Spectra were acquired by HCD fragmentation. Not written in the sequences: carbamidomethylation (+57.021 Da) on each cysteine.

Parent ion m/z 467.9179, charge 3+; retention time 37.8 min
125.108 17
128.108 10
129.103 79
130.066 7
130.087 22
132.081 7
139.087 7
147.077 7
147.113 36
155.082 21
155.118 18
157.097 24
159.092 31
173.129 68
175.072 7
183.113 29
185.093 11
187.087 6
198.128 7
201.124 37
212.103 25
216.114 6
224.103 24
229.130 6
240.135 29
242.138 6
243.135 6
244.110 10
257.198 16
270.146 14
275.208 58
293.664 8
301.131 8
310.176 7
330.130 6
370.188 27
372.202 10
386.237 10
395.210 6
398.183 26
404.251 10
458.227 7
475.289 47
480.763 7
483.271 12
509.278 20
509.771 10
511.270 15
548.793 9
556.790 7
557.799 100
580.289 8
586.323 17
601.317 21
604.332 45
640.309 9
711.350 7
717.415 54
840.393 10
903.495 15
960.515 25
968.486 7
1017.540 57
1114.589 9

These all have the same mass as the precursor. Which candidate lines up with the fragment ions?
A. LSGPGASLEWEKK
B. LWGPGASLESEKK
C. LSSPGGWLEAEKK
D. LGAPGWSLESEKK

C, namely LSSPGGWLEAEKK. Matching the b and y ions to the spectrum gives 5 for A, 4 for B, 15 for C and 3 for D.

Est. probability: 0.99
Ion assignments: 557.799 y(10)(2+); 129.103 y(1)-18; 173.129 a(2); 275.208 y(2); 1017.540 y(9); 717.415 y(6); 475.289 y(4); 604.332 y(5); 201.124 b(2); 147.113 y(1); 159.092 immonium W; 183.113 b(2)-18; 398.183 internal-PGGW; 960.515 y(8); 212.103 internal-PGG; 157.097 internal-SP-28; 130.087 y(1)-17; 601.317 y(11)(2+); 155.082 internal-PG; 509.278 y(9)(2+); 586.323 y(5)-18; 257.198 y(2)-18; 903.495 y(7); 511.270 internal-PGGWL; 270.146 b(3)-18; 185.093 internal-SP; 372.202 y(10)(3+); 244.110 internal-GW; 386.237 y(3)-18; 404.251 y(3); 640.309 internal-PGGWLE; 1114.589 y(10); 548.793 y(10)-18(2+); 301.131 internal-GGW; 293.664 y(5)-18(2+); 480.763 y(8)(2+); 147.077 internal-SS-28; 458.227 internal-EAEK; 175.072 internal-SS; 330.130 internal-EAE; 243.135 internal-LE; 216.114 internal-GW-28